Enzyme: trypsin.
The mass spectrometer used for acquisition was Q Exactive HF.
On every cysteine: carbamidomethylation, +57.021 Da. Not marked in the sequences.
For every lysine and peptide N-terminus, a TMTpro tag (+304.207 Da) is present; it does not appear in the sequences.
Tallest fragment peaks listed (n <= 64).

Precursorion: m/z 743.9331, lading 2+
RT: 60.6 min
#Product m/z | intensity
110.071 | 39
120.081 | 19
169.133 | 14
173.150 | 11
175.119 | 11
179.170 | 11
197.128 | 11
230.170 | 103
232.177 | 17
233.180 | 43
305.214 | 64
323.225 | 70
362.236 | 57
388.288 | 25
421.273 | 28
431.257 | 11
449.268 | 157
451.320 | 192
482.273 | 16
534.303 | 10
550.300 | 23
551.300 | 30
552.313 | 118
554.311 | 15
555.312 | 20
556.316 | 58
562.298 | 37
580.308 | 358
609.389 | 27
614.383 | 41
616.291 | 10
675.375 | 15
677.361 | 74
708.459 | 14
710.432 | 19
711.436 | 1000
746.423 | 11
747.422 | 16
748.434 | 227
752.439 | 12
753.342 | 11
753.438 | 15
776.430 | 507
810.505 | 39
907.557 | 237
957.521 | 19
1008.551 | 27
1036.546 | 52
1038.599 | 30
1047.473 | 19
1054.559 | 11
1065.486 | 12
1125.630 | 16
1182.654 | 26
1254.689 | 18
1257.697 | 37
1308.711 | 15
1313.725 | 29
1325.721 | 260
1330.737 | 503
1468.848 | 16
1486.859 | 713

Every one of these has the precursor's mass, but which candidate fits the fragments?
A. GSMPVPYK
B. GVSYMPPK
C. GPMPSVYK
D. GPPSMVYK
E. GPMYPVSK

Best fit: A

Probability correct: 0.99
Ions assigned:
451.320  y1+
614.383  y2+
711.436  y3+
810.505  y4+
907.557  y5+
1038.599  y6+
1125.630  y7+
362.236  b1+
449.268  b2+
580.308  b3+
677.361  b4+
776.430  b5+
1036.546  b7+
554.311  y7-H2O++
431.257  b2-H2O+
562.298  b3-H2O+
421.273  a2+
552.313  a3+
748.434  a5+
1008.551  a7+
1486.859  prec+
169.133  internal-PV-CO
197.128  internal-PV
305.214  cleaved tag